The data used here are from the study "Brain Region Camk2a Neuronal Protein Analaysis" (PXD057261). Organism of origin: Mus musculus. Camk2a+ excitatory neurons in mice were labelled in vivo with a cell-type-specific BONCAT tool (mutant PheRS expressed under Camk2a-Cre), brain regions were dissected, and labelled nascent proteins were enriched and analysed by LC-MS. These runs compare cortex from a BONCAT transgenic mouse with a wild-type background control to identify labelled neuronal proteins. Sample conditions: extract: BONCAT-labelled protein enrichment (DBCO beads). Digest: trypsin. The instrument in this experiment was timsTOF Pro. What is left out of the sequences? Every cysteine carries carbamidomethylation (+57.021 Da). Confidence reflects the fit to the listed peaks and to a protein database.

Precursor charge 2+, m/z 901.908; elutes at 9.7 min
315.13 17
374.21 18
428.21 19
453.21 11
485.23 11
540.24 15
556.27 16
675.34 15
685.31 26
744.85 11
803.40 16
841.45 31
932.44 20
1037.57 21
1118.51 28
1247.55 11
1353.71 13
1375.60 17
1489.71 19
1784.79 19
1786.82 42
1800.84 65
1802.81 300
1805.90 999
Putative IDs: {"NAELGAEGEEQDSVAQR": "very likely, 90%"}
Modifications: none; Calculated monoisotopic mass: 1801.8078 Da; Explained intensity: 30%; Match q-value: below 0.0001; Protein match: G-protein coupled receptor-associated sorting protein 2 (Gprasp2, Q8BUY8); Location: 520-536; Measured neutral mass: 1801.801 Da; Stretches of unproven order: N1-E3, G8-E9, D12-V14, A15-R17
Assignments:
b3	315.13
y3	374.21
b4	428.21
b5	485.23
b6	556.27
y6	675.34
b7	685.31
y14^2	744.85
y7	803.40
y8	932.44
y10	1118.51
y11	1247.55
y13	1375.60
prec	1802.81